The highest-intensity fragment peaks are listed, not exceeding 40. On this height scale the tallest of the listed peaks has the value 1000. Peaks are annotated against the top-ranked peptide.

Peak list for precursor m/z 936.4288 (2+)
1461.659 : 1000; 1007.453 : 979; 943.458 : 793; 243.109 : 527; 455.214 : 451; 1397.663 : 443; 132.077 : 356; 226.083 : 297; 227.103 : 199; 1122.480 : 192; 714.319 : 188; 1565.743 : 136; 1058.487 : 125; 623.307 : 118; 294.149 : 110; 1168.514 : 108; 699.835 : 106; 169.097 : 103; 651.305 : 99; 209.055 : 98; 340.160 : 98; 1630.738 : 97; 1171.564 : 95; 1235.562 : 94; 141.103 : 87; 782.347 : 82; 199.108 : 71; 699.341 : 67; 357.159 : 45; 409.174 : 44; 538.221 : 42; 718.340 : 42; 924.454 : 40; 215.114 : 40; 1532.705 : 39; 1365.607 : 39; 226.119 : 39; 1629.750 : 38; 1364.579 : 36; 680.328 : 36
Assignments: [(294.149, "y2"), (409.174, "y3"), (538.221, "y4"), (651.305, "y5"), (782.347, "y6"), (1007.453, "y8"), (1122.480, "y9"), (1235.562, "y10"), (1461.659, "y12"), (1532.705, "y13"), (1629.750, "y14"), (243.109, "b2"), (340.160, "b3"), (718.340, "y6-CH4SO"), (943.458, "y8-CH4SO"), (1058.487, "y9-CH4SO"), (1171.564, "y10-CH4SO"), (1397.663, "y12-CH4SO"), (1565.743, "y14-CH4SO"), (226.083, "b2-NH3"), (215.114, "a2"), (141.103, "internal-PA-CO"), (169.097, "internal-PA"), (199.108, "internal-PE-CO"), (226.119, "internal-QP"), (227.103, "internal-PE"), (357.159, "internal-PQM"), (455.214, "internal-PELD"), (623.307, "internal-PAPELD"), (680.328, "internal-PELDPQ")]
Best match: NQPAPELDPQMLEDM[Oxidation]K
Assignment confidence: 99%
Modifications: oxidation on M15; Calculated mass: 1870.8441 Da; Intensity explained: 85%; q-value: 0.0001; Neutral mass: 1870.843 Da

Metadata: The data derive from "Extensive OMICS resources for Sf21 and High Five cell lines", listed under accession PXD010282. Organisms in this study: Spodoptera frugiperda and Trichoplusia ni. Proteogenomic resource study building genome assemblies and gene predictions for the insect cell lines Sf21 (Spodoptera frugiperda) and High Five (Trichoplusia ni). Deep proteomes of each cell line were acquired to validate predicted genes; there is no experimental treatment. Sample conditions: strain: High Five; material: cells; extract: tryptic peptides, high pH reversed-phase prefractionated; method: MaxQuant Andromeda peak list, HCD FTMS. Peptides were produced with trypsin as the protease. Charge deconvolution was applied to those fragments whose charge was readable.